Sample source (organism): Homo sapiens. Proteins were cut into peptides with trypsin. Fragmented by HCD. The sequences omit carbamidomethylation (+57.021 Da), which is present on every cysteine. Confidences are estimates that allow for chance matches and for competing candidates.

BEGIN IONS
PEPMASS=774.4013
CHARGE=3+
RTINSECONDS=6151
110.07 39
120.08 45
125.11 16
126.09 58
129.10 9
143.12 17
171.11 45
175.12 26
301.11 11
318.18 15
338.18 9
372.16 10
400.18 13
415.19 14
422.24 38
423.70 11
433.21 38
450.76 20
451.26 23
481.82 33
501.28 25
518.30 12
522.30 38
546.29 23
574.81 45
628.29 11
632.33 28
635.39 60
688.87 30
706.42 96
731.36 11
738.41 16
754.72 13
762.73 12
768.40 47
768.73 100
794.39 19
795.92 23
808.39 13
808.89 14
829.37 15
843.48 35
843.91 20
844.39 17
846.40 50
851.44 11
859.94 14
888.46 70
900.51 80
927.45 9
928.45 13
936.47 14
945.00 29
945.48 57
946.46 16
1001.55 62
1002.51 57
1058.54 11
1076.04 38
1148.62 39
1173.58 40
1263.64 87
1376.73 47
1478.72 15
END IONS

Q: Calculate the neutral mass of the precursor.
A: Using (m/z − 1.00728) × 3, the mass is 2320.182 Da.

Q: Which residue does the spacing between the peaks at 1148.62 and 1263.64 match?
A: Taking the difference yields 115.02, in agreement with aspartate (D), residue mass 115.03.

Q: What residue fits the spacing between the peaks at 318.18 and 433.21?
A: The gap equals 115.03 and corresponds to aspartate (D), which has a residue mass of 115.03.

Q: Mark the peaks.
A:
768.73: precursor-NH3^3+
706.42: y6
1263.64: y11
900.51: y8
888.46: y16^2+
1001.55: y9
635.39: y5
1002.51: y18^2+
846.40: b7
1376.73: y12
768.40: precursor-H2O^3+
120.08: imm F
574.81: y10^2+
171.11: b1
1173.58: b10
110.07: imm H
1148.62: y10
1076.04: y19^2+
522.30: y4
433.21: b3
422.24: y7^2+
843.48: y7
688.87: y12^2+
945.00: y17^2+
632.33: y11^2+
175.12: y1
501.28: y9^2+
795.92: y14^2+
546.29: b4
843.91: b15^2+
450.76: y8^2+
143.12: a1
738.41: y13^2+
318.18: b2
829.37: b7-NH3
1478.72: b13
859.94: y15^2+
808.89: b14^2+ 13C
415.19: b3-H2O
928.45: b8-NH3
400.18: internal GQDV
808.39: b14^2+
518.30: a4
1058.54: b9
423.70: b7^2+
301.11: internal GQD
851.44: y15-NH3^2+
338.18: y2
927.45: b8-H2O

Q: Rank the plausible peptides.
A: [Acetyl]-KFDLGQDVIDFTGHALALYR - almost certain, 99%

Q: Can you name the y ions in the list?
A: y1, y2, y4, y5, y6, y7, y8, y9, y10, y11, y12, y13, y14, y15, y16, y17, y18 and y19.

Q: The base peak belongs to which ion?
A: The peak at m/z 768.73 comes from precursor-NH3^3+, that is, the whole peptide after loss of ammonia.

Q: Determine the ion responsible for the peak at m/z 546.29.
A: The peak at m/z 546.29 comes from b4, that is, the first 4 residues (KFDL), charge 1+.